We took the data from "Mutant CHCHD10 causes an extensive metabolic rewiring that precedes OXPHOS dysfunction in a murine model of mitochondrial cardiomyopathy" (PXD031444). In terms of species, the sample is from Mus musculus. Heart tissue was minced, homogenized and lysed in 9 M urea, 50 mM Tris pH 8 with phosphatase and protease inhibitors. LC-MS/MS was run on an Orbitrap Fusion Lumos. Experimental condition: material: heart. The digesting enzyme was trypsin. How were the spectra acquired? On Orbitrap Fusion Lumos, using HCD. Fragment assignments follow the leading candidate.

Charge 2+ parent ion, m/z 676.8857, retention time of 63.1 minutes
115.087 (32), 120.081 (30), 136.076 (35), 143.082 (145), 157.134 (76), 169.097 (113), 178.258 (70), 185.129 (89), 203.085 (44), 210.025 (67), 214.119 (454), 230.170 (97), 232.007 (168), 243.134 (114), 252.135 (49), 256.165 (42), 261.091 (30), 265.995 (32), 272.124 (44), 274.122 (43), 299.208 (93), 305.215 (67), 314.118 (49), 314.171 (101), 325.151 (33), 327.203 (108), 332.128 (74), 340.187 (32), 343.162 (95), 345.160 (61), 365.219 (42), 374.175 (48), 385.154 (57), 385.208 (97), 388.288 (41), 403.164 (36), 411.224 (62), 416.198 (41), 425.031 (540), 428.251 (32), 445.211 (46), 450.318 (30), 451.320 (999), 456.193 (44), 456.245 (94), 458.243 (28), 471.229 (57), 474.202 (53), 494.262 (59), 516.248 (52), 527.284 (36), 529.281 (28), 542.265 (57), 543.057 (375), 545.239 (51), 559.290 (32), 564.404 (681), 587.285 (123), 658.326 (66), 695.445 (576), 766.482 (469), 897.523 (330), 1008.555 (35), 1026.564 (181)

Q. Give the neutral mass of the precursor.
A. Neutral mass: 1351.757 Da; formula: (m/z − 1.00728) × 2.

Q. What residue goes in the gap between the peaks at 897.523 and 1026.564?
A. The spacing of 129.041 matches glutamate (E), whose residue mass is 129.043.

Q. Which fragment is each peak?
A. y1 +K[+304.2071] at 451.320, y2 +I at 564.404, y3 +M at 695.445, y4 +A at 766.482, y5 +M at 897.523, y6 +E at 1026.564, b2 +AA at 143.082, b3 +A at 214.119, b4 +L at 327.203, b5 +E at 456.245, b6 +M at 587.285, b7 +A at 658.326, y6-H2O at 1008.555, a2 at 115.087, a4 at 299.208, a5 at 428.251, a6 at 559.290, int(AL-CO) at 157.134, int(AL) at 185.129, int(MA) at 203.085, int(LE) at 243.134, int(AAL) at 256.165, int(EM) at 261.091, int(EMA-H2O) at 314.118, int(ALE) at 314.171, int(EMA) at 332.128, int(LEM) at 374.175, int(AALE) at 385.208, int(ALEM) at 445.211, tag ion at 305.215

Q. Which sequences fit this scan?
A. {"AAALEMAMIK[+304.2071]": 0.99}

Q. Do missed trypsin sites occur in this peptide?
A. Missed sites: 0.

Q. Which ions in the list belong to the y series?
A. y1, y2, y3, y4, y5 and y6.

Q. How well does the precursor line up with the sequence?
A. From the calculated m/z, 676.8837, an error of +3.0 ppm follows.